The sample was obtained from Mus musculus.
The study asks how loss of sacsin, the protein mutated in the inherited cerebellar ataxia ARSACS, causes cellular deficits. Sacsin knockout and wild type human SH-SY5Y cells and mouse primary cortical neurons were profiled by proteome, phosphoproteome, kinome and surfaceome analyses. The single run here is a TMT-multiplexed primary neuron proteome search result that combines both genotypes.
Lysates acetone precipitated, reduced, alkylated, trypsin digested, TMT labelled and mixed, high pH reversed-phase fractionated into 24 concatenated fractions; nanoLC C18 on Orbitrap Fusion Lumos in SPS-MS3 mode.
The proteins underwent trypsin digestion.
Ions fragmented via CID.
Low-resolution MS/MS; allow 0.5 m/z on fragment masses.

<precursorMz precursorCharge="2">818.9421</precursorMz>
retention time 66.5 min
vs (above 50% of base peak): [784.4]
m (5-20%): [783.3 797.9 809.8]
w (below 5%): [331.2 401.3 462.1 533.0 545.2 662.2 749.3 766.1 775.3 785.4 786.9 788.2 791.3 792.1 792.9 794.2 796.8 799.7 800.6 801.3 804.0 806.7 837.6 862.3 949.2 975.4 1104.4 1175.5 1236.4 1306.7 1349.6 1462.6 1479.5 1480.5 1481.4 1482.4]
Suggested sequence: (tmt)-TMAESLSSAELLR
Probability correct: 0.99
Modified residues: a TMT 6/10/11-plex tag on the N-terminus; Chemical formula: C66[13C]4H122N17[15N]O24S; Monoisotopic mass: 1635.8705 Da; Precursor error: -0.5 ppm; Share of listed intensity explained: 20%; Taxon: Mus musculus; Order taken from the database: A3-E4, S7-E10
Fragment assignments:
mz,ion
401.3,y_3
462.1,b_2
662.2,b_4
749.3,b_5
775.3,y_7
809.8,precursor-H2O++
862.3,b_6
975.4,y_9
1175.5,y_11
1236.4,b_10
1306.7,y_12
1349.6,b_11
1462.6,b_12